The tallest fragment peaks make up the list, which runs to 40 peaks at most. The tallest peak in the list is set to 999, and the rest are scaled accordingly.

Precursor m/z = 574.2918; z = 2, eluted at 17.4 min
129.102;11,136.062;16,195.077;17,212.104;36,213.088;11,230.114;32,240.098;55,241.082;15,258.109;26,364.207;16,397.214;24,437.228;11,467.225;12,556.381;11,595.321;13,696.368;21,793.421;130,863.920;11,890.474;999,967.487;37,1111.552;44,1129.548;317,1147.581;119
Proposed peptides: {"QEPPTKREY": "very strong"}
Molecular formula: C50H78N14O17; Backbone bonds with an ion: 5 of 8; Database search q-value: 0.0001; Protein: UBX domain-containing protein 1 (UBXN1, Q04323); Location: 203-211; Organism: Homo sapiens; Measured neutral mass: 1146.569 Da
Fragment assignments: {"a2": 230.11, "b2-H2O": 240.10, "b2-NH3": 241.08, "b2": 258.11, "y6(2+)": 397.21, "y7-NH3(2+)": 437.23, "y3": 467.23, "y4": 595.32, "y5": 696.37, "y6": 793.42, "y7": 890.47, "precursor": 1147.58}

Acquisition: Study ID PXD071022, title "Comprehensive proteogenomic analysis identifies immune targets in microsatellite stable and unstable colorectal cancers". organism=Homo sapiens. Sample conditions: material: primary tumor tissue (sigmoid colon); clinical group: colon adenocarcinoma; extract: HLA class I peptides (W6/32 immunoprecipitation). The peptides under study were measured in the absence of a protease digestion step. Mass spectrometer: Orbitrap Ascend.